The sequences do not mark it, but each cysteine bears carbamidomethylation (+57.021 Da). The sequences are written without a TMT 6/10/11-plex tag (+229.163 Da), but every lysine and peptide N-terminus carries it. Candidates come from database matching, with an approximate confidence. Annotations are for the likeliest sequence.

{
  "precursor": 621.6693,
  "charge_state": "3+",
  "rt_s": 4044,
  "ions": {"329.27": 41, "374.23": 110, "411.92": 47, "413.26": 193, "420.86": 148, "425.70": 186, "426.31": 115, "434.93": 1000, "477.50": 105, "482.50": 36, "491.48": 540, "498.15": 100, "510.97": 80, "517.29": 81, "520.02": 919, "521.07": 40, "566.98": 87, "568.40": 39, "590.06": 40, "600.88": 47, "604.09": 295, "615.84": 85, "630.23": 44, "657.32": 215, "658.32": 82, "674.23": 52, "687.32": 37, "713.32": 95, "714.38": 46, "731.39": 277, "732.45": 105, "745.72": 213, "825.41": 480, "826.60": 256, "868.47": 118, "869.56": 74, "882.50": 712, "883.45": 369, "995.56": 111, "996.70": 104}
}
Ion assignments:
374.23,y_3
657.32,y_6
329.27,y_6²⁺
825.41,y_8
413.26,y_8²⁺
882.50,y_9
995.56,y_10
498.15,y_10²⁺
566.98,y_11²⁺
411.92,y_12³⁺
517.29,b_3
630.23,b_4
731.39,b_5
868.47,b_6
434.93,b_6²⁺
491.48,b_7²⁺
520.02,b_8²⁺
568.40,b_9²⁺
604.09,b_10²⁺
745.72,b_13²⁺
713.32,b_5-H2O
510.97,b_8-H2O²⁺
615.84,parent-H2O³⁺
658.32,y_6+i
714.38,b_5-H2O+i
732.45,b_5+i
826.60,y_8+i
869.56,b_6+i
883.45,y_9+i
Call: TGELTHLGPAPADQAR, high
Modified residues: only the fixed ones
Calculated mass: 1861.9849 Da
Precursor mass error: +0.6 ppm
Bonds covered: 9 of 15
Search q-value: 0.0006
Protein: Regulator of MON1-CCZ1 complex N-terminal domain-containing protein (PAPYR_3464, A0ABQ8UPP9)
Location: 1214-1229

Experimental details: Organism(s): Paratrimastix pyriformis. Sample conditions: material: cells; tmt channels: differential centrifugation subcellular fractions (LOPIT). Protease used: trypsin. MS/MS on Orbitrap Fusion, fragmentation by CID. Fragment tolerance: 0.5 m/z.